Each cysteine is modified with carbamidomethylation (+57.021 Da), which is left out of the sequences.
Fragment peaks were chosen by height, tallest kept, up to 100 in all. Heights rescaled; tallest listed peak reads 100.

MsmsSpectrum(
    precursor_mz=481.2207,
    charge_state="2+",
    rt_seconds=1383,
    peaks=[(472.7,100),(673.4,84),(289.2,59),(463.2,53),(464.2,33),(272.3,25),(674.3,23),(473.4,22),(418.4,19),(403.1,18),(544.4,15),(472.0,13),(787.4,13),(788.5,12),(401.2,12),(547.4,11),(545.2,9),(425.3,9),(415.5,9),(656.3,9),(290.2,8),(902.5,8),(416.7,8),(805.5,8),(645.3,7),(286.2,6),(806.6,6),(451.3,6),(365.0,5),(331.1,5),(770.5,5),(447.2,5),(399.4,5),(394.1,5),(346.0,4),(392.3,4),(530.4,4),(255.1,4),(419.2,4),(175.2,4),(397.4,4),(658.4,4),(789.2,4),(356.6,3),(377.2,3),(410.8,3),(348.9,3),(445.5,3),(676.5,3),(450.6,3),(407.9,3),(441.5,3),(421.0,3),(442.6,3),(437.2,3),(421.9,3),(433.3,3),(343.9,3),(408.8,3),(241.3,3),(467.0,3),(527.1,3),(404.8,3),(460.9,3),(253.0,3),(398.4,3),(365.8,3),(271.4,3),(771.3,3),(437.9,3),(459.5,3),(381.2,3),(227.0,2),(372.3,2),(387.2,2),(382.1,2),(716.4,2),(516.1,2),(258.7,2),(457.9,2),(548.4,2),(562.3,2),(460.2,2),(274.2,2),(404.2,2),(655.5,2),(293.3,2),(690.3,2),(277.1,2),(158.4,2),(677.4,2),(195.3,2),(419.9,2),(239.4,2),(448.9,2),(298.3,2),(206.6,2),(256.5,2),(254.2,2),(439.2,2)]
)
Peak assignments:
y(1)+ 175.2
y(2)+ 289.2
y(3)+ 418.4
y(4)+ 547.4
y(5)+ 676.5
y(6)+ 805.5
b(2)+ 286.2
b(3)+ 415.5
b(4)+ 544.4
b(5)+ 673.4
b(6)+ 787.4
y(2)-NH3+ 272.3
y(3)-NH3+ 401.2
y(5)-H2O+ 658.4
b(5)-H2O+ 655.5
b(5)-NH3+ 656.3
b(6)-NH3+ 770.5
prec-H2O++ 472.7
y(3)+ M+1 419.2
y(4)+ M+1 548.4
b(5)+ M+1 674.3
b(6)-NH3+ M+1 771.3
First choice: REEEENR, probability 99%
Molecular formula: C36H60N14O17
Calculated mass: 960.4261 Da
Precursor error: +0.8 ppm
Share of listed intensity explained: 51%
Bond coverage: 6 of 6
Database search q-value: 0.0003
Observed mass: 960.427 Da
Order not shown by the fragments: none

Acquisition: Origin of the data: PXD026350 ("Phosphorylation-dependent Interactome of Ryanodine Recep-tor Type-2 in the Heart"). Species sampled: Mus musculus. Recorded for this sample: material: heart ventricle lysate; treatment: anti-RyR2 antibody. Proteins were digested with trypsin. The peptide ions were fragmented by CID; the mass spectrometer was LTQ Orbitrap Discovery. Low-resolution MS/MS; allow 0.5 m/z on fragment masses.